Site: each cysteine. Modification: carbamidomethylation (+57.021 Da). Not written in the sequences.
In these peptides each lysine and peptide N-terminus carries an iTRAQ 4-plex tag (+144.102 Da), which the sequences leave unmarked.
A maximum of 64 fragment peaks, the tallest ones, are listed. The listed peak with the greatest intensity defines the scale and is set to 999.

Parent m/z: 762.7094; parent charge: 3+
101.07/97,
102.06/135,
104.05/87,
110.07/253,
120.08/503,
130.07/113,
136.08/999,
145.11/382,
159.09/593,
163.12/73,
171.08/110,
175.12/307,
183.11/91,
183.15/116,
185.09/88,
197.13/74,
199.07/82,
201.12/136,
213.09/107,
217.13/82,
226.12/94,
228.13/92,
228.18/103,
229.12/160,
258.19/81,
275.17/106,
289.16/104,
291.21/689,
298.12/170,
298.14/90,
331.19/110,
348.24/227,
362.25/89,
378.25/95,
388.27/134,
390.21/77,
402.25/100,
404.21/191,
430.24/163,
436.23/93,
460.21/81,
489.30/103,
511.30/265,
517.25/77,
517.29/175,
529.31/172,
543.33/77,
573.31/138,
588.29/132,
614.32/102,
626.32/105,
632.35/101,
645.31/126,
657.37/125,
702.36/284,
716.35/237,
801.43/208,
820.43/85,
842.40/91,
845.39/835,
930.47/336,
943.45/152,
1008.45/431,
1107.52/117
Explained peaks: y1 +K at 291.21; y2 +G at 348.24; y3 +Y at 511.30; y4 +D at 626.32; y6 +SE at 842.40; y7 +T at 943.45; b1 +W at 331.19; b3 +LE at 573.31; b4 +E at 702.36; b5 +V at 801.43; b6 +E at 930.47; immonium Q at 101.07; immonium E at 102.06; immonium Y at 136.08; immonium W at 159.09; tag ion at 145.11
Interpretation: WLEEVEWQVTSEDYGK
Reliability: near certain, 99%
Chemical formula: C99[13C]6H152N22[15N]2O33
Matched intensity: 40%
Backbone bonds with an ion: 11 of 15
From protein: Spectrin alpha chain, erythrocytic 1 (Spta1, P08032)
Organism: Mus musculus
Neutral mass: 2285.106 Da
Stretches of unproven order: L2-E3, W7-V9, S11-E12

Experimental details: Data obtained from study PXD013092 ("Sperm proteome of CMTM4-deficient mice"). The sample is from Mus musculus. Sample details: material: sperm; itraq mix: Cmtm4 knockout and wild type. The digesting enzyme was trypsin. The instrument used was Q Exactive.